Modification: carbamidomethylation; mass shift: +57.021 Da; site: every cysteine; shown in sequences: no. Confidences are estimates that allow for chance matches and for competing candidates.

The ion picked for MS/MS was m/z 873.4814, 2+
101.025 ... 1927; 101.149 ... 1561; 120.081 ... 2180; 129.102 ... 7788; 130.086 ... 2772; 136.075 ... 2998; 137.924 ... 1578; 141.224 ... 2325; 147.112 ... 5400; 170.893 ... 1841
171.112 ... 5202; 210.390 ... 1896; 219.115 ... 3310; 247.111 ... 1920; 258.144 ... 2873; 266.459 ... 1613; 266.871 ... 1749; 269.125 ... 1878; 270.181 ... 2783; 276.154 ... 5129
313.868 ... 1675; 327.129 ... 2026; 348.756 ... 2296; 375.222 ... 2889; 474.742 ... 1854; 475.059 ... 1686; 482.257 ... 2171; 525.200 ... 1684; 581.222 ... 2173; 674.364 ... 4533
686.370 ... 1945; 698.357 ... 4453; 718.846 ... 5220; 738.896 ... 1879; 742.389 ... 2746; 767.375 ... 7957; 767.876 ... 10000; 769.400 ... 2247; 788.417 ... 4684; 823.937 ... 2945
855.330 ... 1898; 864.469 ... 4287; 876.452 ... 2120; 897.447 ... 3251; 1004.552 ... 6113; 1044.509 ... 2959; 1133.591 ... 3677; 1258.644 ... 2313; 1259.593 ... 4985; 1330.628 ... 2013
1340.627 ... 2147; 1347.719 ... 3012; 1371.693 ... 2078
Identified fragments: y1-H2O at 129.10, y1-NH3 at 130.09, y1 at 147.11, b2 at 171.11, y2-H2O at 258.14, b3 at 270.18, y2 at 276.15, y3 at 375.22, b5-H2O at 482.26, y12^2 at 674.36, b13^2 at 686.37, y13^2 at 738.90, b7 at 742.39, y14^2 at 788.42, y15^2 at 823.94, parent-H2O^2 at 864.47, y8 at 876.45, y9 at 1004.55, y10 at 1133.59, b12 at 1258.64, y12 at 1347.72
ID: VAVETLEKTDTALVEK - very high, 99%
Mods: none
Calculated monoisotopic mass: 1744.9458 Da
Matched intensity: 46%
Backbone bonds with an ion: 11 of 15
Source protein: transketolase (AXG93_3340s1130, A0A176VV86)
Protein positions: 204-219
Protein's organism: Marchantia polymorpha
Termini: one end was not made by the enzyme
Residues the ladder does not order: T5-L6, T9-A12

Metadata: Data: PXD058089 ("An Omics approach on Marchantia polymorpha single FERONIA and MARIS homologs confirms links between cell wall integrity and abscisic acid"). Organism(s): Marchantia polymorpha. Cleavage enzyme: trypsin. MS/MS on Q Exactive Plus, fragmentation by HCD.